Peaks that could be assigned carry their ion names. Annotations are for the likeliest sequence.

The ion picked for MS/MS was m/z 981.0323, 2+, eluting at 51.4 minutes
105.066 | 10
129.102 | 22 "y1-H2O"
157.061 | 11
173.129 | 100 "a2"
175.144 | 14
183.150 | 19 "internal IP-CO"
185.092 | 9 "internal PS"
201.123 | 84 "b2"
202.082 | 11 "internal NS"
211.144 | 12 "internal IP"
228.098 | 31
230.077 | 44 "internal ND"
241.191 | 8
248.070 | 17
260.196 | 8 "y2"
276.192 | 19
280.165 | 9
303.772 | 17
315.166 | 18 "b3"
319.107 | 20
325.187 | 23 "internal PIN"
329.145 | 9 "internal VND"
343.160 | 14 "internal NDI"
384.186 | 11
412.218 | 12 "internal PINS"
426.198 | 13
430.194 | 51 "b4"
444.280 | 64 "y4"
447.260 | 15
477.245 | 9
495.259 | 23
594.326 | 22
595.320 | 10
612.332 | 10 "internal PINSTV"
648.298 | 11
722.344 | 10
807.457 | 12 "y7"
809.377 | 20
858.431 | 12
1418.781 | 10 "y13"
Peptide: TVNDIPINSTVYTVPSLK [high, 90%]
Calculated monoisotopic mass: 1960.0517 Da | Taxon: Drosophila melanogaster | Precursor neutral mass: 1960.050 Da | Stretches of unproven order: T1-V2, P6-V11, Y12-V14, P15-S16, L17-K18

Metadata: The sample was prepared from Drosophila melanogaster. Conditions of this sample: extract: affinity pull-down. The digesting enzyme was trypsin. How were the spectra acquired? On Q Exactive, using HCD.